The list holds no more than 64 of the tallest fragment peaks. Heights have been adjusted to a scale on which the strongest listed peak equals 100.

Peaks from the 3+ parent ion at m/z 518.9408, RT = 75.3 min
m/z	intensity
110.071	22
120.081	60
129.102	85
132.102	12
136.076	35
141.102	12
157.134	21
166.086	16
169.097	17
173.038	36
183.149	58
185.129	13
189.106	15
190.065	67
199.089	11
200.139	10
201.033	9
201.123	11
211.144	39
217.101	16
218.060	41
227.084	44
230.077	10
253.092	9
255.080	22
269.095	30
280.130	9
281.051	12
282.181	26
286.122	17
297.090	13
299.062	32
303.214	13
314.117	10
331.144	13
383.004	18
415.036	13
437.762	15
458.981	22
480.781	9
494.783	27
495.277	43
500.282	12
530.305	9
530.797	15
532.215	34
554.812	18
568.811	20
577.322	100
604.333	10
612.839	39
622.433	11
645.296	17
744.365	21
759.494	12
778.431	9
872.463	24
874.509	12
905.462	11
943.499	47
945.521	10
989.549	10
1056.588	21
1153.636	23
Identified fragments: y10++ (577.322); a2 (190.065); imm. F (120.081); int PL-CO (183.149); y8 (943.499); b2 (218.060); int PL (211.144); y11++ (612.839); y4 (532.215); int LAP (282.181); y7 (872.463); y10 (1153.636); imm. H (110.071); y6 (744.365); y9 (1056.588); int LA-CO (157.134); y10-NH3++ (568.811); y5 (645.296); int AP (169.097); y1 (166.086); int CL (217.101); int CL-CO (189.106); b3 (331.144); int LA (185.129); int AP-CO (141.102); int PLAKVI (622.433); int DN (230.077); b3-NH3 (314.117); y11-NH3++ (604.333); int AK (200.139); y2 (280.130); b2-NH3 (201.033); int HD (253.092)
First choice: NCLAPLAKVIHDNF
How sure: firm
Next best: nothing close
Elemental formula: C70H111N19O19S
Calculated mass: 1553.8024 Da
Intensity explained: 57%
Cleavages seen: 11 of 13
Protein match: Glyceraldehyde-3-phosphate dehydrogenase (GAPDH, P04406)
Organism: Homo sapiens

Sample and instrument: Organisms in this study: Escherichia coli and Homo sapiens. The sample: strain: A549; material: cells. The workflow contained no protease digestion step. Precursors were fragmented using HCD; instrument: Orbitrap Exploris 480.